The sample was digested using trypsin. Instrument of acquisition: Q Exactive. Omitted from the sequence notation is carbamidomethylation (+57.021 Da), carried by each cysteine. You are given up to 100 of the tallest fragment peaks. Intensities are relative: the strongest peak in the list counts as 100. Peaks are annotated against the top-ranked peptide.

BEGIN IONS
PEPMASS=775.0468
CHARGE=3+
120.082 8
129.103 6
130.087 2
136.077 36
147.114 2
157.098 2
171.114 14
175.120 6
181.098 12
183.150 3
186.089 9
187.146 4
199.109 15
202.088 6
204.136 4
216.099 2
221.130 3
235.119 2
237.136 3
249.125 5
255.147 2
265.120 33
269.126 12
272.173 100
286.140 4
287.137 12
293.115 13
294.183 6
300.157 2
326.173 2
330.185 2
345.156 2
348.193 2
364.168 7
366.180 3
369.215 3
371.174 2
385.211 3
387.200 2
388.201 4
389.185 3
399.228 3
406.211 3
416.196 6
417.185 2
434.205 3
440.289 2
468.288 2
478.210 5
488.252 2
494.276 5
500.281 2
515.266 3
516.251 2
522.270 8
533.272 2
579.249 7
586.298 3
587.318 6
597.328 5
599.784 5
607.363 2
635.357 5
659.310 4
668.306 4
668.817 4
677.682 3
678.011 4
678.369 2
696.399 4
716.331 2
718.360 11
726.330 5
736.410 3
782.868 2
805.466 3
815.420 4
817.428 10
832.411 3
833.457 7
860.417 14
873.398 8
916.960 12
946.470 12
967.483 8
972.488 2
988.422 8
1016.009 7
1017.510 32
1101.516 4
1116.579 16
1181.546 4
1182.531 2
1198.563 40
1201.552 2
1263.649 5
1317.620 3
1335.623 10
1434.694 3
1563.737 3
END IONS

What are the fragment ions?
147.114 is y1; 204.136 is y2; 364.168 is y3; 478.210 is y4; 726.330 is y6; 873.398 is y7; 988.422 is y8; 1101.516 is y9; 1198.563 is y10; 599.784 is y10^2; 1335.623 is y11; 1434.694 is y12; 1563.737 is y13; 860.417 is y15^2; 916.960 is y16^2; 967.483 is y17^2; 1016.009 is y18^2; 293.115 is b2; 129.103 is y1-H2O; 130.087 is y1-NH3; 1181.546 is y10-NH3; 1317.620 is y11-H2O; 659.310 is y11-H2O^2; 265.120 is a2; 286.140 is GVE internal; 326.173 is PLD internal; 366.180 is EVH internal; 369.215 is PTIG internal; 385.211 is GVEV internal; 399.228 is IGVE internal; 468.288 is PTIGV internal; 597.328 is PTIGVE internal; 120.082 is imm. F; 136.077 is imm. Y

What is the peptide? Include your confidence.
* YEPTIGVEVHPLDFFTNCGK, confident

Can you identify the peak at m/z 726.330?
The ion at m/z 726.330 is y6, corresponding to the last 6 residues (FTNCGK), charge 1+.